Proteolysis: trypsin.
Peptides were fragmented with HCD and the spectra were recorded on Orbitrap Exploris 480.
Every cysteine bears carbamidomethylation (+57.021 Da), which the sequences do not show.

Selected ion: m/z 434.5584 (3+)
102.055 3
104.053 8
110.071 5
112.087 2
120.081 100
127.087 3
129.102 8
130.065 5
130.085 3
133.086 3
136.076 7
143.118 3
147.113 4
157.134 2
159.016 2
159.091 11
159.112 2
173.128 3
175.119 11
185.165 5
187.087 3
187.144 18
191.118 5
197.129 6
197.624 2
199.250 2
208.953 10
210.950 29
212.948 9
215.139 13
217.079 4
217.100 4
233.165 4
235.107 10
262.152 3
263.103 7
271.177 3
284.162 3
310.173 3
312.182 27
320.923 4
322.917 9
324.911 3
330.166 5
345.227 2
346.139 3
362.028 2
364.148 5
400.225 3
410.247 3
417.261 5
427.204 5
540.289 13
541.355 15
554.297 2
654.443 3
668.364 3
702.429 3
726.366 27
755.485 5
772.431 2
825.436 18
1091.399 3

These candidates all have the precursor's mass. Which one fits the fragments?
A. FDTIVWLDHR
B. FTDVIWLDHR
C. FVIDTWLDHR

Answer: A

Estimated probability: 99%
Fragment ions:
  120.081 F immonium
  312.182 y2
  726.366 y5
  187.144 internal-TI-28
  825.436 y6
  540.289 y4
  215.139 internal-TI
  159.091 W immonium
  175.119 y1
  235.107 a2
  263.103 b2
  197.129 internal-TI-18
  330.166 internal-DTI
  427.204 y3
  364.148 b3
  110.071 H immonium
  346.139 b3-18
  112.087 R-17 immonium